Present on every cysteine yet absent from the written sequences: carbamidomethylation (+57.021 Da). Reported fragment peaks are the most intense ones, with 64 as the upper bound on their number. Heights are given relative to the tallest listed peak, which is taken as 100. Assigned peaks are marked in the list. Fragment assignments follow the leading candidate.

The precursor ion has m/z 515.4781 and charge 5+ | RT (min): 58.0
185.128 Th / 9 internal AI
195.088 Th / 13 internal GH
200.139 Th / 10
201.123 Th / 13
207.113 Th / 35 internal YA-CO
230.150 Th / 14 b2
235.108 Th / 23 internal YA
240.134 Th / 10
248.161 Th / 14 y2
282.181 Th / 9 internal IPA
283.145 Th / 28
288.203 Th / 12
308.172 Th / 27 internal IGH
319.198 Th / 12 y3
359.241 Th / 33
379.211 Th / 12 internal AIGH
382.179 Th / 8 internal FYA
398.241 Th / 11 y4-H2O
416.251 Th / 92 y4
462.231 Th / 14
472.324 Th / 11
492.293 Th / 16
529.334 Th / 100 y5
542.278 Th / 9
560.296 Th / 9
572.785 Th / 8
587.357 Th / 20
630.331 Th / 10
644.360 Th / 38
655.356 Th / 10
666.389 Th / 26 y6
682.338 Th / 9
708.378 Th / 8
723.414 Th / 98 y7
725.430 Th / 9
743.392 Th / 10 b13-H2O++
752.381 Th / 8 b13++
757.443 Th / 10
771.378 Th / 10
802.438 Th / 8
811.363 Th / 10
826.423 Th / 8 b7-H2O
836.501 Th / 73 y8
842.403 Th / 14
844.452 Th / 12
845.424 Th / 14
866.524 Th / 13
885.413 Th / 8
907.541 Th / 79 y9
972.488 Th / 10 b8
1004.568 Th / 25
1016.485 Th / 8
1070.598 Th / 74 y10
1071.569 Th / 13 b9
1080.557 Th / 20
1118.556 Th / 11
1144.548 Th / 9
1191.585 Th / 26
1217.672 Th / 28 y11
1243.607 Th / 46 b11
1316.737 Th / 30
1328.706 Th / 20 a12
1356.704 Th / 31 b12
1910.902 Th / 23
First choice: TKEEKDLQVN(deam)GLFYAIGHIPATK (95%)
Modified residues: deamidation on N10; Chemical formula: C117H185N29O36; Calculated mass: 2572.3537 Da; Precursor mass error: +0.2 ppm; Backbone bonds with an ion: 14 of 22; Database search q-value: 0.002

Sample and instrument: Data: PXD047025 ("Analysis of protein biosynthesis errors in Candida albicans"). Source organism: Candida albicans. Experimental condition: strain: T0; genotype: wild type; material: cells; medium: YPD; time: exponential phase (OD 1.0-1.5). Proteolysis: trypsin. Spectra were acquired on Q Exactive.